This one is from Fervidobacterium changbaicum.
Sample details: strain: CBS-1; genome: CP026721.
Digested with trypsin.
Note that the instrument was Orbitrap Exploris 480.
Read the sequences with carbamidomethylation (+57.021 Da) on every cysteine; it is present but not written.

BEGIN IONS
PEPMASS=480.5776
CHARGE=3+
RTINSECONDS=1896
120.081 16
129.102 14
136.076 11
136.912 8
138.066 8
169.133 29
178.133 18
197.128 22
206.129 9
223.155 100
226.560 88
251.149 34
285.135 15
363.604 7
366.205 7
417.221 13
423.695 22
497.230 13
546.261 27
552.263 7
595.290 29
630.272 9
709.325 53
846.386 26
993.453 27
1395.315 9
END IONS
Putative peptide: HIPVFHYEAGNR (0.99)
Modified residues: none; Chemical formula: C66H94N20O17; Theoretical neutral mass: 1438.7106 Da; Intensity explained: 72%; Bonds covered: 6 of 11; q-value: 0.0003; Precursor neutral mass: 1438.711 Da
Matched peaks: 417.22 y4+ | 546.26 y5+ | 709.33 y6+ | 846.39 y7+ | 423.70 y7++ | 993.45 y8+ | 497.23 y8++ | 595.29 y10++ | 251.15 b2+ | 366.21 b6++ | 223.16 a2+ | 169.13 int PV-CO | 197.13 int PV | 285.14 int FH | 120.08 immonium F | 136.08 immonium Y